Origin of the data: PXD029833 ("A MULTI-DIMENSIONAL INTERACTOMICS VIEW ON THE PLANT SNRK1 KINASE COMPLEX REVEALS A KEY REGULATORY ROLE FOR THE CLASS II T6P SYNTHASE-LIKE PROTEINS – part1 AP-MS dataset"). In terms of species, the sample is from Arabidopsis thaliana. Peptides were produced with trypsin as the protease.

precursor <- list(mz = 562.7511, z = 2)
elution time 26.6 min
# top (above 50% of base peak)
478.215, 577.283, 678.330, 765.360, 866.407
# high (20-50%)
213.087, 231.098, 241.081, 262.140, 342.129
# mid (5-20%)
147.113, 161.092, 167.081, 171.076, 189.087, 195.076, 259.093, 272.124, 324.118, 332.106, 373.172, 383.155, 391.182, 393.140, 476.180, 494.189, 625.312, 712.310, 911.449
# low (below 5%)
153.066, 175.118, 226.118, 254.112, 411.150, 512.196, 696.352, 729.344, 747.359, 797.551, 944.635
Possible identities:
* EETSTVSEDK - confident
Modifications: none | Formula: C44H73N11O23 | Error: -0.4 ppm | Explained intensity: 78% | Bonds covered: 8 of 9 | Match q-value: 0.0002 | Order taken from the database: none
Fragment assignments:
y1	147.113
int. TS-CO	161.092
int. TS-H2O	171.076
int. TS	189.087
a2	231.098
b2-H2O	241.081
b2	259.093
y2	262.140
int. SED	332.106
b3-H2O	342.129
y3-H2O	373.172
y3	391.182
y4	478.215
y5	577.283
y6	678.330
y7-H2O	747.359
y7	765.360
y8	866.407